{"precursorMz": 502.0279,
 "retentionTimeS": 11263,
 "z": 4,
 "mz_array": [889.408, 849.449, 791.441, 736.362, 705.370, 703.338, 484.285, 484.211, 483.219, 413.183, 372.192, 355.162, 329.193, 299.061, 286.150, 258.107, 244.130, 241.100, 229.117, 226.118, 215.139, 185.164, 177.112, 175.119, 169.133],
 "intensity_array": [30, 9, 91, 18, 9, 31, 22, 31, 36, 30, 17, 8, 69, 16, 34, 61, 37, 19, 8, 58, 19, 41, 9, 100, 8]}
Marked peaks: 175.119 = y1; 226.118 = b4^2+; 329.193 = y3; 705.370 = y6; 736.362 = b7; 849.449 = b8
Peptide candidates:
* HIAEAVDIPQILYNVPGR - 90%
Modified residues: none
Precursor mass error: +1.6 ppm
Backbone bonds with an ion: 6 of 17
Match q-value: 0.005
Species: Pseudomonas putida
Order not fixed by the main ion series: H1-E4, A5-D7, P9-L12, Y13-V15, P16-G17

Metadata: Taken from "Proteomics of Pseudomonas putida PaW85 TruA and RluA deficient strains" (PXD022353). The specimen is from Pseudomonas putida KT2440. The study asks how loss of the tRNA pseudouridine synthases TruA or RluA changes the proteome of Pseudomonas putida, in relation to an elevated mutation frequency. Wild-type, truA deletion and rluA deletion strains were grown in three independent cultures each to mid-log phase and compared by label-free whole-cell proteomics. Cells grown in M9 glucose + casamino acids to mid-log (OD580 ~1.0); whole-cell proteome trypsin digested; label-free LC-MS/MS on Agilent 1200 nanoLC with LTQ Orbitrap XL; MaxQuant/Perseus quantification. Sample details: strain: PaW85 (KT2440 isogenic); material: whole cells; genotype: wild type; medium: M9 glucose + casamino acids; time: mid-log phase. The protease used was trypsin. Spectra from LTQ Orbitrap XL.